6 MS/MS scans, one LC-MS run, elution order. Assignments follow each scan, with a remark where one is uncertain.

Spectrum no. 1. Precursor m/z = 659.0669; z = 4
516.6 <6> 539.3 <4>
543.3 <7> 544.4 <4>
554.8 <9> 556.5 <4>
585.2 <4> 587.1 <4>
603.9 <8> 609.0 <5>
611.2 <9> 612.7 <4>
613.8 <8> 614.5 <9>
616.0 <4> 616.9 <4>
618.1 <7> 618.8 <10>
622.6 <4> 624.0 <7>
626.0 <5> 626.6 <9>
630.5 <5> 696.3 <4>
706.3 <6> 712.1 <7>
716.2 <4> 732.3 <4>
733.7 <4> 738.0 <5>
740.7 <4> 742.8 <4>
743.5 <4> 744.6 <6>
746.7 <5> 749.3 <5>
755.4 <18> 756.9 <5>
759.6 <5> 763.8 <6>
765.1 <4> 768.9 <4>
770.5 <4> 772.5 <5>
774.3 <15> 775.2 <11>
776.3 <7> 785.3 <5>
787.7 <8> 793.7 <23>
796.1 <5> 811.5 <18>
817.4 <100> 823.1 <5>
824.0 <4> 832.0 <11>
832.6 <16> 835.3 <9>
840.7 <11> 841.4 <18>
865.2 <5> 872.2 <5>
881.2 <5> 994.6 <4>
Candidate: LAADEEENVDSNM(ox)RGNQTSIAKPK, very strong
Modifications: oxidation on M13 | From protein: Transferrin receptor protein 1 (TFRC, A0AAA9U1C1) | Observed mass: 2632.238 Da
Assignments:
516.6 <6> [unassigned] 539.3 <4> [unassigned]
543.3 <7> [unassigned] 544.4 <4> [unassigned]
554.8 <9> [unassigned] 556.5 <4> [y5]
585.2 <4> [unassigned] 587.1 <4> [unassigned]
603.9 <8> [unassigned] 609.0 <5> [unassigned]
611.2 <9> [b6-18] 612.7 <4> [unassigned]
613.8 <8> [unassigned] 614.5 <9> [unassigned]
616.0 <4> [unassigned] 616.9 <4> [unassigned]
618.1 <7> [unassigned] 618.8 <10> [unassigned]
622.6 <4> [unassigned] 624.0 <7> [unassigned]
626.0 <5> [unassigned] 626.6 <9> [unassigned]
630.5 <5> [unassigned] 696.3 <4> [unassigned]
706.3 <6> [unassigned] 712.1 <7> [unassigned]
716.2 <4> [unassigned] 732.3 <4> [unassigned]
733.7 <4> [unassigned] 738.0 <5> [unassigned]
740.7 <4> [unassigned] 742.8 <4> [unassigned]
743.5 <4> [unassigned] 744.6 <6> [y7]
746.7 <5> [unassigned] 749.3 <5> [unassigned]
755.4 <18> [unassigned] 756.9 <5> [unassigned]
759.6 <5> [unassigned] 763.8 <6> [unassigned]
765.1 <4> [unassigned] 768.9 <4> [unassigned]
770.5 <4> [unassigned] 772.5 <5> [unassigned]
774.3 <15> [y14^2+] 775.2 <11> [unassigned]
776.3 <7> [unassigned] 785.3 <5> [unassigned]
787.7 <8> [unassigned] 793.7 <23> [y21^3+]
796.1 <5> [unassigned] 811.5 <18> [unassigned]
817.4 <100> [y22^3+] 823.1 <5> [unassigned]
824.0 <4> [unassigned] 832.0 <11> [y15^2+]
832.6 <16> [unassigned] 835.3 <9> [unassigned]
840.7 <11> [y23^3+] 841.4 <18> [unassigned]
865.2 <5> [unassigned] 872.2 <5> [unassigned]
881.2 <5> [unassigned] 994.6 <4> [unassigned]

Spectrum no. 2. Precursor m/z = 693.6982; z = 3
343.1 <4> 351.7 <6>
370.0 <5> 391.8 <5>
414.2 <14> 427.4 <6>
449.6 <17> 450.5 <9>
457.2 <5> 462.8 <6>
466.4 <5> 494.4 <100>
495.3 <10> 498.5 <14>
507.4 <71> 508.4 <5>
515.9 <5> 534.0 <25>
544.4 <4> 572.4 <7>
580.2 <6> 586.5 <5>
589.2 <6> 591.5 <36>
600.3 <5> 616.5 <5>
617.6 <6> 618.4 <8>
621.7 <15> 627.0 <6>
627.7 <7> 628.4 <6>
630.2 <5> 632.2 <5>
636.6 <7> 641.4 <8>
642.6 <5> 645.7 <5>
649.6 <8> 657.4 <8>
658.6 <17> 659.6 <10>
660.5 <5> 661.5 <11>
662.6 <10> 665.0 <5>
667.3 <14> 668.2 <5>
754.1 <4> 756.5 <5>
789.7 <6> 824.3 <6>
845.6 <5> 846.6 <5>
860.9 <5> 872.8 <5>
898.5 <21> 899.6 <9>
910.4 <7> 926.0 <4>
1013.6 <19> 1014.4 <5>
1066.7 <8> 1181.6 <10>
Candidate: KREEAAAAAPAPAADDQGVLK, very strong
Modifications: none | From protein: Metadherin (MTDH, A0A3Q1MQI0) | Observed mass: 2078.073 Da
Assignments:
343.1 <4> [unassigned] 351.7 <6> [unassigned]
370.0 <5> [unassigned] 391.8 <5> [unassigned]
414.2 <14> [b3 or b8^2+] 427.4 <6> [unassigned]
449.6 <17> [unassigned] 450.5 <9> [unassigned]
457.2 <5> [unassigned] 462.8 <6> [unassigned]
466.4 <5> [unassigned] 494.4 <100> [unassigned]
495.3 <10> [unassigned] 498.5 <14> [b10^2+ or y10-18^2+]
507.4 <71> [y10^2+] 508.4 <5> [unassigned]
515.9 <5> [unassigned] 534.0 <25> [b11^2+ or y11-18^2+]
544.4 <4> [y5] 572.4 <7> [unassigned]
580.2 <6> [unassigned] 586.5 <5> [unassigned]
589.2 <6> [unassigned] 591.5 <36> [y12^2+]
600.3 <5> [unassigned] 616.5 <5> [unassigned]
617.6 <6> [unassigned] 618.4 <8> [unassigned]
621.7 <15> [unassigned] 627.0 <6> [y13^2+]
627.7 <7> [unassigned] 628.4 <6> [unassigned]
630.2 <5> [unassigned] 632.2 <5> [unassigned]
636.6 <7> [unassigned] 641.4 <8> [y6-18]
642.6 <5> [y6-18 isotope] 645.7 <5> [unassigned]
649.6 <8> [unassigned] 657.4 <8> [unassigned]
658.6 <17> [unassigned] 659.6 <10> [unassigned]
660.5 <5> [unassigned] 661.5 <11> [unassigned]
662.6 <10> [unassigned] 665.0 <5> [unassigned]
667.3 <14> [b6-18] 668.2 <5> [b6-18 isotope]
754.1 <4> [unassigned] 756.5 <5> [unassigned]
789.7 <6> [unassigned] 824.3 <6> [unassigned]
845.6 <5> [y8] 846.6 <5> [unassigned]
860.9 <5> [unassigned] 872.8 <5> [unassigned]
898.5 <21> [unassigned] 899.6 <9> [unassigned]
910.4 <7> [unassigned] 926.0 <4> [unassigned]
1013.6 <19> [y10] 1014.4 <5> [unassigned]
1066.7 <8> [unassigned] 1181.6 <10> [y12]

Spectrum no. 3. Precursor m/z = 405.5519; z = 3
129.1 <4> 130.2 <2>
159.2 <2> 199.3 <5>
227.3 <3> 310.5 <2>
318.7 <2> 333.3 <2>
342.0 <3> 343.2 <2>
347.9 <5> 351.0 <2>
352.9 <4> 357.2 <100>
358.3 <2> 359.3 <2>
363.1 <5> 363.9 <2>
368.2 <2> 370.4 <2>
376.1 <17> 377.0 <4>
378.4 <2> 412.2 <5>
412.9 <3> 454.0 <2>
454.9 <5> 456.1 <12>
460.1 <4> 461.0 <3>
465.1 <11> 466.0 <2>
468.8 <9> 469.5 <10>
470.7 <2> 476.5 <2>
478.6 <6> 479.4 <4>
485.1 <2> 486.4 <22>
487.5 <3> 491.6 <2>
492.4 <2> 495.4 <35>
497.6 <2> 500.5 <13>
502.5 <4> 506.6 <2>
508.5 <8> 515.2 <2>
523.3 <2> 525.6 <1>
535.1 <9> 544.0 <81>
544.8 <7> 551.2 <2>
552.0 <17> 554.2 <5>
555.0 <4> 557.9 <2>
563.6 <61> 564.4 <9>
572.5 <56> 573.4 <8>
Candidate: AGSAEYLKTFK, very strong
Modifications: none | From protein: Lactadherin (MFGE8, Q95114) | Observed mass: 1213.634 Da
Assignments:
129.1 <4> [unassigned] 130.2 <2> [unassigned]
159.2 <2> [unassigned] 199.3 <5> [unassigned]
227.3 <3> [unassigned] 310.5 <2> [unassigned]
318.7 <2> [unassigned] 333.3 <2> [unassigned]
342.0 <3> [unassigned] 343.2 <2> [unassigned]
347.9 <5> [unassigned] 351.0 <2> [unassigned]
352.9 <4> [unassigned] 357.2 <100> [unassigned]
358.3 <2> [unassigned] 359.3 <2> [unassigned]
363.1 <5> [unassigned] 363.9 <2> [unassigned]
368.2 <2> [unassigned] 370.4 <2> [unassigned]
376.1 <17> [unassigned] 377.0 <4> [unassigned]
378.4 <2> [unassigned] 412.2 <5> [unassigned]
412.9 <3> [unassigned] 454.0 <2> [unassigned]
454.9 <5> [unassigned] 456.1 <12> [unassigned]
460.1 <4> [unassigned] 461.0 <3> [unassigned]
465.1 <11> [y7^2+] 466.0 <2> [unassigned]
468.8 <9> [unassigned] 469.5 <10> [unassigned]
470.7 <2> [unassigned] 476.5 <2> [unassigned]
478.6 <6> [unassigned] 479.4 <4> [unassigned]
485.1 <2> [unassigned] 486.4 <22> [unassigned]
487.5 <3> [unassigned] 491.6 <2> [unassigned]
492.4 <2> [unassigned] 495.4 <35> [unassigned]
497.6 <2> [unassigned] 500.5 <13> [y8^2+]
502.5 <4> [unassigned] 506.6 <2> [unassigned]
508.5 <8> [unassigned] 515.2 <2> [unassigned]
523.3 <2> [y4] 525.6 <1> [unassigned]
535.1 <9> [b10^2+ or y9-18^2+] 544.0 <81> [y9^2+]
544.8 <7> [unassigned] 551.2 <2> [unassigned]
552.0 <17> [unassigned] 554.2 <5> [unassigned]
555.0 <4> [unassigned] 557.9 <2> [unassigned]
563.6 <61> [unassigned] 564.4 <9> [unassigned]
572.5 <56> [y10^2+] 573.4 <8> [unassigned]

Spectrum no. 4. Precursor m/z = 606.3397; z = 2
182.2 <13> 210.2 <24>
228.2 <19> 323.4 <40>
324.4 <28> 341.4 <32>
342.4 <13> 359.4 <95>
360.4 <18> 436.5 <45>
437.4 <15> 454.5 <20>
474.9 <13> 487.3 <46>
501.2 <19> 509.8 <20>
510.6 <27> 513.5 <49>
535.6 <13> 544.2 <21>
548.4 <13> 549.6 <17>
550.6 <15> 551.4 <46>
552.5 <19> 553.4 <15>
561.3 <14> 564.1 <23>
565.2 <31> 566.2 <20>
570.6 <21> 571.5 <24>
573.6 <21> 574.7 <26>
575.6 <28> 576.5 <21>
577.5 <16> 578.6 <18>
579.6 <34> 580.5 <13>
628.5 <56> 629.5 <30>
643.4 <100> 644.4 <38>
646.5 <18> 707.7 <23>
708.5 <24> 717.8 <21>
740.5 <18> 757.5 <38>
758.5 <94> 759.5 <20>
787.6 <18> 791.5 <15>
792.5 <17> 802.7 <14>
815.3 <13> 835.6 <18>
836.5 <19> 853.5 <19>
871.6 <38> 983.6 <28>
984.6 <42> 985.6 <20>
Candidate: RAIIEDLEPR, weak
Observed mass: 1210.665 Da
Assignments:
182.2 <13> [unassigned] 210.2 <24> [b2-18]
228.2 <19> [b2] 323.4 <40> [b3-18]
324.4 <28> [unassigned] 341.4 <32> [b3]
342.4 <13> [unassigned] 359.4 <95> [unassigned]
360.4 <18> [unassigned] 436.5 <45> [y7^2+ or b4-18]
437.4 <15> [unassigned] 454.5 <20> [b4]
474.9 <13> [unassigned] 487.3 <46> [unassigned]
501.2 <19> [unassigned] 509.8 <20> [unassigned]
510.6 <27> [unassigned] 513.5 <49> [unassigned]
535.6 <13> [unassigned] 544.2 <21> [unassigned]
548.4 <13> [unassigned] 549.6 <17> [unassigned]
550.6 <15> [unassigned] 551.4 <46> [unassigned]
552.5 <19> [unassigned] 553.4 <15> [unassigned]
561.3 <14> [unassigned] 564.1 <23> [unassigned]
565.2 <31> [unassigned] 566.2 <20> [unassigned]
570.6 <21> [unassigned] 571.5 <24> [unassigned]
573.6 <21> [unassigned] 574.7 <26> [unassigned]
575.6 <28> [unassigned] 576.5 <21> [unassigned]
577.5 <16> [unassigned] 578.6 <18> [unassigned]
579.6 <34> [unassigned] 580.5 <13> [unassigned]
628.5 <56> [unassigned] 629.5 <30> [y5]
643.4 <100> [unassigned] 644.4 <38> [unassigned]
646.5 <18> [unassigned] 707.7 <23> [unassigned]
708.5 <24> [unassigned] 717.8 <21> [unassigned]
740.5 <18> [unassigned] 757.5 <38> [unassigned]
758.5 <94> [y6] 759.5 <20> [y6 isotope]
787.6 <18> [unassigned] 791.5 <15> [unassigned]
792.5 <17> [unassigned] 802.7 <14> [unassigned]
815.3 <13> [unassigned] 835.6 <18> [unassigned]
836.5 <19> [unassigned] 853.5 <19> [y7-18]
871.6 <38> [y7] 983.6 <28> [unassigned]
984.6 <42> [y8] 985.6 <20> [y8 isotope]

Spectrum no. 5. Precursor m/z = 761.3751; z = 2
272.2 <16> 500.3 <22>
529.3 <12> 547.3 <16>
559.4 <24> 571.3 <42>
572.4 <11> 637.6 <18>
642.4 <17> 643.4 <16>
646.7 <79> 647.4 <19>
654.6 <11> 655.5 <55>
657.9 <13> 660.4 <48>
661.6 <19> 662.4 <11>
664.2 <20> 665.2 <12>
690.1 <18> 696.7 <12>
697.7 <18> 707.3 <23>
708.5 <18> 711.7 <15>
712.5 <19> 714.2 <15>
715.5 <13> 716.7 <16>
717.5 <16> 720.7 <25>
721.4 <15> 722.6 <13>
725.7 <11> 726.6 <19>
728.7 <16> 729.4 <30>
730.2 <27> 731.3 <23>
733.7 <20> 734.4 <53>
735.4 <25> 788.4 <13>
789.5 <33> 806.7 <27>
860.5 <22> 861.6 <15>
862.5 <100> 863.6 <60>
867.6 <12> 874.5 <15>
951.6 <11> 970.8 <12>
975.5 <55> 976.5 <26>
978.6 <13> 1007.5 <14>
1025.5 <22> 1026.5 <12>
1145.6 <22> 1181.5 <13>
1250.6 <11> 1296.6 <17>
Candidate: TQM(ox)GLIQYANNPR, very strong
Modifications: oxidation on M3 | From protein: Integrin alpha-2 (ITGA2, P53710) | Observed mass: 1520.736 Da
Assignments:
272.2 <16> [y2] 500.3 <22> [y4]
529.3 <12> [b5-18] 547.3 <16> [b5]
559.4 <24> [unassigned] 571.3 <42> [y5]
572.4 <11> [y5 isotope] 637.6 <18> [unassigned]
642.4 <17> [b6-18] 643.4 <16> [unassigned]
646.7 <79> [y11^2+] 647.4 <19> [unassigned]
654.6 <11> [unassigned] 655.5 <55> [unassigned]
657.9 <13> [unassigned] 660.4 <48> [b6]
661.6 <19> [b6 isotope] 662.4 <11> [unassigned]
664.2 <20> [unassigned] 665.2 <12> [unassigned]
690.1 <18> [unassigned] 696.7 <12> [unassigned]
697.7 <18> [unassigned] 707.3 <23> [unassigned]
708.5 <18> [unassigned] 711.7 <15> [unassigned]
712.5 <19> [unassigned] 714.2 <15> [unassigned]
715.5 <13> [unassigned] 716.7 <16> [unassigned]
717.5 <16> [unassigned] 720.7 <25> [unassigned]
721.4 <15> [unassigned] 722.6 <13> [unassigned]
725.7 <11> [unassigned] 726.6 <19> [unassigned]
728.7 <16> [unassigned] 729.4 <30> [unassigned]
730.2 <27> [unassigned] 731.3 <23> [unassigned]
733.7 <20> [unassigned] 734.4 <53> [y6]
735.4 <25> [y6 isotope] 788.4 <13> [b7]
789.5 <33> [unassigned] 806.7 <27> [unassigned]
860.5 <22> [unassigned] 861.6 <15> [unassigned]
862.5 <100> [y7] 863.6 <60> [y7 isotope]
867.6 <12> [unassigned] 874.5 <15> [unassigned]
951.6 <11> [b8] 970.8 <12> [unassigned]
975.5 <55> [y8] 976.5 <26> [y8 isotope]
978.6 <13> [unassigned] 1007.5 <14> [unassigned]
1025.5 <22> [unassigned] 1026.5 <12> [unassigned]
1145.6 <22> [y10] 1181.5 <13> [unassigned]
1250.6 <11> [b11] 1296.6 <17> [unassigned]

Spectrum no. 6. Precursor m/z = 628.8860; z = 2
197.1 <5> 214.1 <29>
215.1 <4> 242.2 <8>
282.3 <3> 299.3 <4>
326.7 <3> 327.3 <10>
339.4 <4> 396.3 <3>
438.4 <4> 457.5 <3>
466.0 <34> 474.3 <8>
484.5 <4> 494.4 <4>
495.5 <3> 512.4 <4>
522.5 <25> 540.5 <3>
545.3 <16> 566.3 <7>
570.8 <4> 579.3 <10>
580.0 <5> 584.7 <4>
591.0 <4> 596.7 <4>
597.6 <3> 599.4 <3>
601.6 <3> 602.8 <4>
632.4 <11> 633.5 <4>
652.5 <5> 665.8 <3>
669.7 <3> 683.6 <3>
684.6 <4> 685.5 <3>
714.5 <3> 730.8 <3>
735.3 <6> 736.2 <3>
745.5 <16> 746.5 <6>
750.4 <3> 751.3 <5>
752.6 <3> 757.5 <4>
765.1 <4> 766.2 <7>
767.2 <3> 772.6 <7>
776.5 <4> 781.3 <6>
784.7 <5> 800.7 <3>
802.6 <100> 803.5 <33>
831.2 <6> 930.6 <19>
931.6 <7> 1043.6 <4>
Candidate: KVVQETGIKVR, very weak
Observed mass: 1255.757 Da
Assignments:
197.1 <5> [unassigned] 214.1 <29> [unassigned]
215.1 <4> [unassigned] 242.2 <8> [unassigned]
282.3 <3> [unassigned] 299.3 <4> [a3]
326.7 <3> [unassigned] 327.3 <10> [b3]
339.4 <4> [unassigned] 396.3 <3> [unassigned]
438.4 <4> [b4-17] 457.5 <3> [unassigned]
466.0 <34> [y8^2+] 474.3 <8> [unassigned]
484.5 <4> [unassigned] 494.4 <4> [unassigned]
495.5 <3> [unassigned] 512.4 <4> [unassigned]
522.5 <25> [unassigned] 540.5 <3> [unassigned]
545.3 <16> [unassigned] 566.3 <7> [b5-18]
570.8 <4> [unassigned] 579.3 <10> [unassigned]
580.0 <5> [unassigned] 584.7 <4> [unassigned]
591.0 <4> [unassigned] 596.7 <4> [unassigned]
597.6 <3> [unassigned] 599.4 <3> [unassigned]
601.6 <3> [unassigned] 602.8 <4> [unassigned]
632.4 <11> [unassigned] 633.5 <4> [unassigned]
652.5 <5> [unassigned] 665.8 <3> [unassigned]
669.7 <3> [unassigned] 683.6 <3> [unassigned]
684.6 <4> [unassigned] 685.5 <3> [unassigned]
714.5 <3> [unassigned] 730.8 <3> [unassigned]
735.3 <6> [unassigned] 736.2 <3> [unassigned]
745.5 <16> [unassigned] 746.5 <6> [unassigned]
750.4 <3> [unassigned] 751.3 <5> [unassigned]
752.6 <3> [unassigned] 757.5 <4> [unassigned]
765.1 <4> [unassigned] 766.2 <7> [unassigned]
767.2 <3> [unassigned] 772.6 <7> [unassigned]
776.5 <4> [unassigned] 781.3 <6> [unassigned]
784.7 <5> [unassigned] 800.7 <3> [unassigned]
802.6 <100> [y7] 803.5 <33> [y7 isotope]
831.2 <6> [unassigned] 930.6 <19> [y8]
931.6 <7> [y8 isotope] 1043.6 <4> [unassigned]

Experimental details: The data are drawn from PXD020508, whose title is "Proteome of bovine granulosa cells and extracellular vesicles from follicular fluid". The specimen is from Bos taurus. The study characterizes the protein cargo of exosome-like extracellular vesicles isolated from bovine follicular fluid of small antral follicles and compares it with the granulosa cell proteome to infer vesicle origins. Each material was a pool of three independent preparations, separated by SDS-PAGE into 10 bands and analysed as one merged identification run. The sample: material: follicular fluid extracellular vesicles; setting: small antral follicles 3-6 mm; extract: SDS-PAGE 10 bands, in-gel trypsin digest. The proteins were cleaved with trypsin. Note that the instrument was LTQ Orbitrap Velos. Fragment m/z values are accurate only to about 0.5.